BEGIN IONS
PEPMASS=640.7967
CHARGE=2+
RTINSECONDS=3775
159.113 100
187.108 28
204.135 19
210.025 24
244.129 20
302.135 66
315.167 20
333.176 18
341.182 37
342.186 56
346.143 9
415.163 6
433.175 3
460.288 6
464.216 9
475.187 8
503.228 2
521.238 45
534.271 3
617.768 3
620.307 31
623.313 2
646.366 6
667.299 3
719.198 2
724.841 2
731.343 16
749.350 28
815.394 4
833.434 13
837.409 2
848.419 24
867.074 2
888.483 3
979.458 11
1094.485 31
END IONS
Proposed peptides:
1. SVDMVEVGMEGK (confidence 99%)
Mods: none
Calculated mass: 1279.5788 Da
Intensity explained: 72%
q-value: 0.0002
Precursor neutral mass: 1279.579 Da
Stretches of unproven order: S1-V2, G11-K12
Peaks accounted for: 159.113 -> a2; 302.135 -> b3; 521.238 -> y5; 1094.485 -> y10; 620.307 -> y6; 187.108 -> b2; 749.350 -> y7; 848.419 -> y8; 315.167 -> y3-H2O; 204.135 -> y2; 333.176 -> y3; 731.343 -> y7-H2O; 979.458 -> y9; 346.143 -> internal VDM; 464.216 -> y4; 475.187 -> internal DMVE; 415.163 -> b4-H2O; 433.175 -> b4; 503.228 -> y5-H2O

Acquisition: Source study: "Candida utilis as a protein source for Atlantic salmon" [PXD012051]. The sample analysed here came from Salmo salar. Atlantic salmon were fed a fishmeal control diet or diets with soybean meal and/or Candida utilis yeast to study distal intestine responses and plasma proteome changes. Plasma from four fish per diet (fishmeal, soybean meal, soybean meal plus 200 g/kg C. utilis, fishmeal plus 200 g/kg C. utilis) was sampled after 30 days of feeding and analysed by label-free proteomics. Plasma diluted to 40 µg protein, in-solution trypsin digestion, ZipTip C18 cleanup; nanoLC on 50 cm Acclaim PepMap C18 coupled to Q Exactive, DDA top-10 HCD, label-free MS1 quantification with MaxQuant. Sample conditions: material: blood plasma. The digest was prepared with trypsin. The peptides were measured on Q Exactive.